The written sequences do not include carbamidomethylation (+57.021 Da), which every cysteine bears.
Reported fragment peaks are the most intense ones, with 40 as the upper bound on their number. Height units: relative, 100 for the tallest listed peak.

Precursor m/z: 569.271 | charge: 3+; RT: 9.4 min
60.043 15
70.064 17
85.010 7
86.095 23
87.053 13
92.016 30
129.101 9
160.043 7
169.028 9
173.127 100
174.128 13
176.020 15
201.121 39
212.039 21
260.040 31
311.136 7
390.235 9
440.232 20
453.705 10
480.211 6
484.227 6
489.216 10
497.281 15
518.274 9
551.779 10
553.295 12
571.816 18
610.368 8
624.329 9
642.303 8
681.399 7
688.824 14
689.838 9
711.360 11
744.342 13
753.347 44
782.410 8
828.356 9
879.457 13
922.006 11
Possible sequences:
  SLEGDHSTPASAYGSVK (0.99)
Modifications: none
Formula: C72H112N20O28
Intensity explained: 59%
Bonds covered: 8 of 16
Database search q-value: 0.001
Order taken from the database: S1-L2, G4-T8, G14-K17
Fragment annotation: 390.235 (y4), 553.295 (y5), 624.329 (y6), 711.360 (y7), 782.410 (y8), 879.457 (y9), 440.232 (y9++), 688.824 (y14++), 753.347 (y15++), 201.121 (b2), 129.101 (y1-H2O), 744.342 (y15-H2O++), 311.136 (b6-H2O++), 453.705 (b9-H2O++), 489.216 (b10-H2O++), 173.127 (a2), 70.064 (imm P), 86.095 (imm L/I), 174.128 (a2 isotope)

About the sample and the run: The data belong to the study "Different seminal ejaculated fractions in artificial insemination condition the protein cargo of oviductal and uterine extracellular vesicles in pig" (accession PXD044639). organism=Sus scrofa domesticus. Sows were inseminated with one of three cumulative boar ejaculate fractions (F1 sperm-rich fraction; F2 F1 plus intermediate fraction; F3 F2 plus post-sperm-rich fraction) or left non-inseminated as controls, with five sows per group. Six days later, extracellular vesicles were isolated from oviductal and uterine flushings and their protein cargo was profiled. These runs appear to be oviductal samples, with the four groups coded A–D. Experimental condition: strain: Large White x Landrace crossbred sows; time: day 6 after onset of estrus or insemination; method: Agilent 6550 Q-TOF, reversed-phase C18, positive ESI, auto MS/MS. Protease used: trypsin. Which fragmentation method? CID.